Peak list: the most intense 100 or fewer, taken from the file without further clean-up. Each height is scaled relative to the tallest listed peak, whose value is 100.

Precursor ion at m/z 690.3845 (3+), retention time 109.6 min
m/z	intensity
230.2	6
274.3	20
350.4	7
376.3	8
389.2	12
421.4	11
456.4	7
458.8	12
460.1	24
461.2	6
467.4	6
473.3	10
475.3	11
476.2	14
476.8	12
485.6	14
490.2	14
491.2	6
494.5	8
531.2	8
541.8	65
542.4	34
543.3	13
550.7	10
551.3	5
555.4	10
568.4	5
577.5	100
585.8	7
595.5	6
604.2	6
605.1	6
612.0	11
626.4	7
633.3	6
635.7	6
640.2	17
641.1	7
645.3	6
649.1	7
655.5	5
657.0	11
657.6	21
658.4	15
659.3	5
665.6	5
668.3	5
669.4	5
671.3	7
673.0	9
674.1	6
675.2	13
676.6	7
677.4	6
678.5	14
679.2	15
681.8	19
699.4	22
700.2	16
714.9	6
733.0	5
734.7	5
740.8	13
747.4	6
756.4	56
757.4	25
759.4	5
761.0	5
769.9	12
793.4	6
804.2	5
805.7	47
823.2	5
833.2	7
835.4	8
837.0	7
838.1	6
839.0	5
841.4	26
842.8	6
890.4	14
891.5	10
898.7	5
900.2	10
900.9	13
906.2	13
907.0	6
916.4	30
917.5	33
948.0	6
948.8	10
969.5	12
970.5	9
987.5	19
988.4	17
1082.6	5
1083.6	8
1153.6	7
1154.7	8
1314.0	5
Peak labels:
| m/z | ion |
|---|---|
| 274.3 | y(2) |
| 389.2 | y(3) |
| 421.4 | b(6)++ |
| 456.4 | b(2) |
| 458.8 | y(9)++ |
| 460.1 | y(4) |
| 461.2 | y(4) isotope |
| 494.5 | y(10)++ |
| 531.2 | y(5) |
| 541.8 | b(8)++ or y(11)-H2O++ |
| 550.7 | y(11)++ |
| 555.4 | b(3) |
| 577.5 | b(9)++ |
| 626.4 | b(4) |
| 657.6 | b(10)++ |
| 699.4 | y(7) |
| 756.4 | y(8) |
| 757.4 | y(8) isotope |
| 769.9 | b(13)++ |
| 805.7 | b(14)++ |
| 841.4 | b(6) or b(15)++ |
| 916.4 | y(9) |
| 948.0 | b(17)++ |
| 969.5 | y(10)-H2O or b(7) |
| 987.5 | y(10) |
| 1082.6 | b(8) |
| 1153.6 | b(9) |
First choice: (+229.16)-ILVANTQLAC(+57.02)GPAAADVR (prob. 0.99)
Modified residues: a TMT 6/10/11-plex tag on the N-terminus and carbamidomethylation on C10
Theoretical neutral mass: 2068.1302 Da
Precursor mass error: +0.7 ppm
Explained intensity: 47%
Cleavages seen: 14 of 17
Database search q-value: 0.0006
Protein: NAD-dependent epimerase/dehydratase family protein (PAPYR_2414, A0ABQ8USP5)
Measured neutral mass: 2068.132 Da
Order taken from the database: I1-L2, N5-T6, P12-A13

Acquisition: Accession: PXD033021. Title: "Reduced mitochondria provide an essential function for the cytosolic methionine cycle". Species of origin: Paratrimastix pyriformis. The sample: material: cells; tmt channels: differential centrifugation subcellular fractions (LOPIT). Digestion: trypsin. These are CID spectra acquired on Orbitrap Fusion. Fragment m/z values are accurate only to about 0.5.